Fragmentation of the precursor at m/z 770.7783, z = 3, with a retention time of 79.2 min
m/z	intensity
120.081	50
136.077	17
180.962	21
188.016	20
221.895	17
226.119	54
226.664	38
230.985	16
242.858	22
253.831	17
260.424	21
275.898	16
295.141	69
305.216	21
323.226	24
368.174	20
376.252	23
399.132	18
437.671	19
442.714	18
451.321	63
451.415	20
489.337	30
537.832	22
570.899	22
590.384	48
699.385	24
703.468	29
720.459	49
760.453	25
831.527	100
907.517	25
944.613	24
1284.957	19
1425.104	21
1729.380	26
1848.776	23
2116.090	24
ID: (+304.21)-AITIAGIPQSIIEC(+45.99)VK(+304.21) 0.99
Calculated monoisotopic mass: 2309.3348 Da | Precursor error: -9.4 ppm | Intensity explained: 33% | Bond coverage: 8 of 15 | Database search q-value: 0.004 | Organism: Homo sapiens | Measured neutral mass: 2309.313 Da
What each peak is: 451.321 = y1, 699.385 = y3, 376.252 = b1, 489.337 = b2, 590.384 = b3, 703.468 = b4, 831.527 = b6, 944.613 = b7, 305.216 = whole tag

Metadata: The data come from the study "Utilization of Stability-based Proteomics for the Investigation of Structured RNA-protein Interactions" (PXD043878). Organism of origin: Homo sapiens. The sample: strain: LNCaP; material: nuclear lysate. The proteins underwent trypsin digestion. Spectra from Orbitrap Exploris 480, fragmentation method HCD.